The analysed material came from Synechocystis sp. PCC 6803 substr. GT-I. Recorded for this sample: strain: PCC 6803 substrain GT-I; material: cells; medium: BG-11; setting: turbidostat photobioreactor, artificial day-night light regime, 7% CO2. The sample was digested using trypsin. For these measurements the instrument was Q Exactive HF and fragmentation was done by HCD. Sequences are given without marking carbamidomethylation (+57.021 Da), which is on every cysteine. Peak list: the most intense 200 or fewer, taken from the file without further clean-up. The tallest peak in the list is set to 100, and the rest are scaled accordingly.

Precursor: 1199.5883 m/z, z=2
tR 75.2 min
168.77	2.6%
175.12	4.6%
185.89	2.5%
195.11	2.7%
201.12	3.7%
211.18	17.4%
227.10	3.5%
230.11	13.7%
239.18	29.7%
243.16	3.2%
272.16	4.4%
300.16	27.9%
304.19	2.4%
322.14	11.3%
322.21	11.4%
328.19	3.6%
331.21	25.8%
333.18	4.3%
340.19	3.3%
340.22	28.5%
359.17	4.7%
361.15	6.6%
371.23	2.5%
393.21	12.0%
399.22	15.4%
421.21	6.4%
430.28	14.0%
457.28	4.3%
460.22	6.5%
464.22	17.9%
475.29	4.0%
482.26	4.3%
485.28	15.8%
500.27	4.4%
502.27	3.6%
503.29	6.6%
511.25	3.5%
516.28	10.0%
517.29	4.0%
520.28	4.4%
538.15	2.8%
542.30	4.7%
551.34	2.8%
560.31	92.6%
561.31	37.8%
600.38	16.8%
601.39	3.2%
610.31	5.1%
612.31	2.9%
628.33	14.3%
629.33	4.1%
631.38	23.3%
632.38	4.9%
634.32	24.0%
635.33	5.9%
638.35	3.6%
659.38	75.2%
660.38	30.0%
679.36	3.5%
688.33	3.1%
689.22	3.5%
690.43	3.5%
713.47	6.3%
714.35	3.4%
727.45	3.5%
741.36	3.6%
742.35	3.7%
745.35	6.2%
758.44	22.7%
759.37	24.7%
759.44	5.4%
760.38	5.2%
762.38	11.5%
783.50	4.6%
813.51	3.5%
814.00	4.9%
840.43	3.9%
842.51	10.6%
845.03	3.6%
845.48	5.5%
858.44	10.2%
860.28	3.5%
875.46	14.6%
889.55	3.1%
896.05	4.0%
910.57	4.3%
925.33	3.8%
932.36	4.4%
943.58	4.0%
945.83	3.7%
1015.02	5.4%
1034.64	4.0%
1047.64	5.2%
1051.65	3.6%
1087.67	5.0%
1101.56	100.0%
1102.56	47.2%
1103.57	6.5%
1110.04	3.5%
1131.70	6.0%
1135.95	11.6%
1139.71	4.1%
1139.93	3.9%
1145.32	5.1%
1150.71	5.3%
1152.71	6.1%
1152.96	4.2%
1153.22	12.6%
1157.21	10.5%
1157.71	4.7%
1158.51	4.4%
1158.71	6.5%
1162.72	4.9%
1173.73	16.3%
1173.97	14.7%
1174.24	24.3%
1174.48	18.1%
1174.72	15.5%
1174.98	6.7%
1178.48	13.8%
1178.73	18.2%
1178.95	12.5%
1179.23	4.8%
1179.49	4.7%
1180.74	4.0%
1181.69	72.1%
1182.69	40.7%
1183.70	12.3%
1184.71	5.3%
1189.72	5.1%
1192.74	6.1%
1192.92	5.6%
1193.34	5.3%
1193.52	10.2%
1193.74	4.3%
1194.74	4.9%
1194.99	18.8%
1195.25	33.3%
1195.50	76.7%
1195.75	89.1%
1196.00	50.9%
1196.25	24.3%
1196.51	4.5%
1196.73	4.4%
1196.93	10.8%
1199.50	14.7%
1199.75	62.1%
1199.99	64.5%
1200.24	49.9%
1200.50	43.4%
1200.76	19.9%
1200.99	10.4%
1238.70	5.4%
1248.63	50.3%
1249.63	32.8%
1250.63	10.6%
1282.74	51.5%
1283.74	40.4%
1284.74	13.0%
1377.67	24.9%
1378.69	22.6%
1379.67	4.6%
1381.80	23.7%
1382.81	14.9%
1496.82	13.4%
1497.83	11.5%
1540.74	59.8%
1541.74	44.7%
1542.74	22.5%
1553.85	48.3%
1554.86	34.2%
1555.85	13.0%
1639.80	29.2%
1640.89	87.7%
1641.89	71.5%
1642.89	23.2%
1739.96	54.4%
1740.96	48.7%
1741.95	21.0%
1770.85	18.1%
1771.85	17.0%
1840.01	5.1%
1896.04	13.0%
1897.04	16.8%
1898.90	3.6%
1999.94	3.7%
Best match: ADLVTQMVYEFPELQGIMGEK
Estimated probability: 99%
Mods: none; Formula: C107H168N24O34S2; Calculated monoisotopic mass: 2397.1596 Da; Bond coverage: 14 of 20; Source protein: Glycine--tRNA ligase beta subunit (glyS, Q55690); Position in protein: 400-420; Organism: Synechocystis sp.; Measured neutral mass: 2397.162 Da
Peaks accounted for:
- a3, 272.16
- b3, 300.16
- DLV internal, 328.19
- y3, 333.18
- PEL internal, 340.19
- QMV internal, 359.17
- TQM internal, 361.15
- a4, 371.23
- b4, 399.22
- VTQM internal, 460.22
- y4, 464.22
- b5-H2O, 482.26
- b5, 500.27
- b6-H2O, 610.31
- b6, 628.33
- b6 M+1, 629.33
- y6, 634.32
- y6 M+1, 635.33
- PELQGI internal, 638.35
- b7-H2O, 741.36
- b7-NH3, 742.35
- y7-NH3, 745.35
- b7, 759.37
- b7 M+1, 760.38
- y7, 762.38
- b8-H2O, 840.43
- b8, 858.44
- y8, 875.46
- y10, 1101.56
- y10 M+1, 1102.56
- y10 M+2, 1103.57
- y11, 1248.63
- y11 M+1, 1249.63
- y11 M+2, 1250.63
- y12, 1377.67
- y13, 1540.74
- y13 M+1, 1541.74
- y13 M+2, 1542.74
- y14, 1639.80
- y15, 1770.85
- y15 M+1, 1771.85
- y16, 1898.90
- y17, 1999.94